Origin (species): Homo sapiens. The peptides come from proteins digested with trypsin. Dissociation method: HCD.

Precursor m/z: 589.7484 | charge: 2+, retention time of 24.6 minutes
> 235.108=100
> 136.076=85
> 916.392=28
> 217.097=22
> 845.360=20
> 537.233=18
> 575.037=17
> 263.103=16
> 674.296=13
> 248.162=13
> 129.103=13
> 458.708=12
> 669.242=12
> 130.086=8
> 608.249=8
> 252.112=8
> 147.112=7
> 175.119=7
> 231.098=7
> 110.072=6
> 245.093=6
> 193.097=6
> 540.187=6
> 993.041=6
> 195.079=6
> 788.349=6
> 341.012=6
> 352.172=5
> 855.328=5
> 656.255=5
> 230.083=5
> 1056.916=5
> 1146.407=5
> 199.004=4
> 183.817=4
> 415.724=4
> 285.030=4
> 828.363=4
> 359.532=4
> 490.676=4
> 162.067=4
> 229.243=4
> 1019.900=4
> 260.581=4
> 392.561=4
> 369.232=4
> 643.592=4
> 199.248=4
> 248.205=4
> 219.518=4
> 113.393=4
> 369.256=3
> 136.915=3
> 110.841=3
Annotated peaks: Imm-H (110.072); y1-H2O (129.103); y1-NH3 (130.086); Imm-Y (136.076); y1 (147.112); internal ET (231.098); a2 (235.108); b2-H2O (245.093); y2 (248.162); internal NH (252.112); b2 (263.103); y8++ (458.708); y4 (537.233); y5 (674.296); y6 (788.349); y7 (845.360); y8 (916.392)
Assignment: [+42.0106]-GYAGNHC[+57.0215]ETK, confident
Error: +0.0 ppm | Intensity explained: 64% | Bonds covered: 7 of 9 | Neutral mass: 1177.482 Da